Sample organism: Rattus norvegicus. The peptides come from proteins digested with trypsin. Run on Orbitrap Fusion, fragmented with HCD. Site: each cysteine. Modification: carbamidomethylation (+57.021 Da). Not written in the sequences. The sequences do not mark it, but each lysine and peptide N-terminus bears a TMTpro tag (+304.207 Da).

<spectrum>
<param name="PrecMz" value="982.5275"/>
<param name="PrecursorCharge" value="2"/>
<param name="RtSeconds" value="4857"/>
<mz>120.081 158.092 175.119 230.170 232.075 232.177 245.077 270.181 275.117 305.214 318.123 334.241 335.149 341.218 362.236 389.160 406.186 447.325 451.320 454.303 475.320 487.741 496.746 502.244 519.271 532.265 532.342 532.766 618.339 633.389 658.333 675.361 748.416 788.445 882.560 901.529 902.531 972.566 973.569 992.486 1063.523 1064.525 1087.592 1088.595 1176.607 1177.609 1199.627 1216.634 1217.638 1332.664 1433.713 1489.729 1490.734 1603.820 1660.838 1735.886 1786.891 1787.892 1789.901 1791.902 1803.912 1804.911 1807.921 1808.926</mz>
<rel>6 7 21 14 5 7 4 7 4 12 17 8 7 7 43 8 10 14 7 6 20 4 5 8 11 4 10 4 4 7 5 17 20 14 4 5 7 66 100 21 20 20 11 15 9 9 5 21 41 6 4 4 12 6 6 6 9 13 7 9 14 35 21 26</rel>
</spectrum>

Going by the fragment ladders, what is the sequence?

With m/z 982.5275 and charge 2+, the precursor has a neutral mass of 1963.040 Da.

y series, C-terminal residue first, counted from water plus a proton (19.018):
y1 175.119: +156.101 = R
y2 335.149: +160.030 = C(+57.02)
y3 406.186: +71.037 = A
y4 519.271: +113.085 = L/I
y5 618.339: +99.068 = V
y6 675.361: +57.022 = G
y7 788.445: +113.084 = L/I
y8 901.529: +113.084 = L/I
y9 972.566: +71.037 = A
y10 1087.592: +115.026 = D
y11 1216.634: +129.042 = E
y 1489.729: +273.095 = a gap, perhaps C(+57.02) + L/I, or S + W
The gap from the last y ion to the whole peptide (MH+) is 474.32, which corresponds to a gap, perhaps A + V, or G + L/I, after taking off the terminal +304.21

b-ion ladder, read starting at the N-terminus, from a single proton (1.007):
b1 362.236: +361.229 = G with the terminal +304.21
b2 475.320: +113.084 = L/I
b3 532.342: +57.022 = G
b4 633.389: +101.047 = T
b5 748.416: +115.027 = D
b7 992.486: +244.070 = a gap, perhaps D + E, or M(+15.99) + P
b8 1063.523: +71.037 = A
b9 1176.607: +113.084 = L/I

GLGTDEDAIIGVLACR matches; calculated mass 1963.037 Da. The ladders do not distinguish L from I.

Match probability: 0.99
Labelled peaks: {"y1-NH3": 158.092, "y1": 175.119, "int(AC)": 232.075, "int(DE)": 245.077, "int(IGV)": 270.181, "tag ion": 305.214, "y2-NH3": 318.123, "a1": 334.241, "y2": 335.149, "int(GVLA)": 341.218, "b1": 362.236, "y3-NH3": 389.160, "y3": 406.186, "a2": 447.325, "b2": 475.320, "y4-NH3": 502.244, "y4": 519.271, "b3": 532.342, "y5": 618.339, "b4": 633.389, "y6-NH3": 658.333, "y6": 675.361, "b5": 748.416, "y7": 788.445, "y8": 901.529, "y9": 972.566, "b7": 992.486, "b8": 1063.523, "b8+i": 1064.525, "y10": 1087.592, "y10+i": 1088.595, "b9": 1176.607, "b9+i": 1177.609, "y11": 1216.634, "y14": 1489.729}